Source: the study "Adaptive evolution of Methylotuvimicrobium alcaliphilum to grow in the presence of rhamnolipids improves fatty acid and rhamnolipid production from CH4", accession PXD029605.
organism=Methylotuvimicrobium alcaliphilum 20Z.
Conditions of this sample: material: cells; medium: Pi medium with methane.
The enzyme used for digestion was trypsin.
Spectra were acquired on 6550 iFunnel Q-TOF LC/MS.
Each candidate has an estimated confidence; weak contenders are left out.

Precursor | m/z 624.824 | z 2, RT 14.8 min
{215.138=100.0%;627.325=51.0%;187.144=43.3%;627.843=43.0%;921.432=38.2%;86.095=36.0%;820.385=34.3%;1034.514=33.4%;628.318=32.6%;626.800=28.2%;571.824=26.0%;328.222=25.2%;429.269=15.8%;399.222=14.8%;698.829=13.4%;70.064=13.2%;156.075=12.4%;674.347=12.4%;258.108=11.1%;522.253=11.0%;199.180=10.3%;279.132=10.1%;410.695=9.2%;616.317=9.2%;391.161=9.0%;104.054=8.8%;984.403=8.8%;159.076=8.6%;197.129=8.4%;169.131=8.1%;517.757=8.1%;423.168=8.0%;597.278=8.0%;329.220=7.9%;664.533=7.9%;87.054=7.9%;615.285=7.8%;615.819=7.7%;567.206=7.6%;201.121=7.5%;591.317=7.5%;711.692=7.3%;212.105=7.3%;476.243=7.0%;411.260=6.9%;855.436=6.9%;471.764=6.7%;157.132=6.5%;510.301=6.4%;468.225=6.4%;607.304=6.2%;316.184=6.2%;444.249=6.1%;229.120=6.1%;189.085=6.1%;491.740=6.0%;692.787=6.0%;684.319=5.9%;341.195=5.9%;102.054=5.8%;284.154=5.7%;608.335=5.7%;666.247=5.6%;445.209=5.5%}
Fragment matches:
y4	522.253
y7 +PNS	820.385
y7++	410.695
y8 +T	921.432
y9 +I	1034.514
y9++	517.757
b2 +TL	215.138
b3 +I	328.222
b4 +T	429.269
b2-H2O	197.129
b4-H2O	411.260
a2	187.144
precursor-H2O++	615.819
precursor-NH3++	616.317
P immonium	70.064
L/I immonium	86.095
N immonium	87.054
Matches:
* TLITPNSPYDK | 0.90
Calculated mass: 1247.6398 Da
Cleavages seen: 4 of 10